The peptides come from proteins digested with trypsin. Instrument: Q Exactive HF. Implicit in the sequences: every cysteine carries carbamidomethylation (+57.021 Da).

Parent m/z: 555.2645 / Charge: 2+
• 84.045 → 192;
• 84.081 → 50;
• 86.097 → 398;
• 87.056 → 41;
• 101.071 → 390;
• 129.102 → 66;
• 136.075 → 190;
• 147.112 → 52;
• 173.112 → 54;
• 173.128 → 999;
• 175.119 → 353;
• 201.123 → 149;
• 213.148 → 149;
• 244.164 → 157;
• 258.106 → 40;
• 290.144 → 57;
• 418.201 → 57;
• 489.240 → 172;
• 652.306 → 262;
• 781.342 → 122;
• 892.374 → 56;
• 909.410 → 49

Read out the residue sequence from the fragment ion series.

Precursor neutral mass is 1108.514 Da (m/z 555.2645, charge state 2+).

Start at 19.018 (water plus a proton) and follow the y series from the C-terminus:
y1 175.119: +156.101 = R
y2 290.144: +115.025 = D
y3 418.201: +128.057 = Q
y4 489.240: +71.039 = A
y5 652.306: +163.066 = Y
y6 781.342: +129.036 = E
y7 909.410: +128.068 = Q
MH+ exceeds the last y ion by 200.11, corresponding to a gap that could be L/I + S, or T + V

The steps fix (200.11 Da)QEYAQDR, where a mass stands for residues that they leave open.

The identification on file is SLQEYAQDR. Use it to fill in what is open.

200.11 Da is SL, whose residues add up to 200.116.
Its calculated mass is 1108.515 Da, and the precursor gives 1108.514.

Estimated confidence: 99%
Labelled peaks: {"y1": 175.119, "y2": 290.144, "y3": 418.201, "y4": 489.240, "y5": 652.306, "y6": 781.342, "y7": 909.410, "b2": 201.123, "y7-NH3": 892.374, "a2": 173.128, "int. QE": 258.106, "imm(E-H2O)": 84.045, "imm(L/I)": 86.097, "imm(Q)": 101.071, "imm(Y)": 136.075}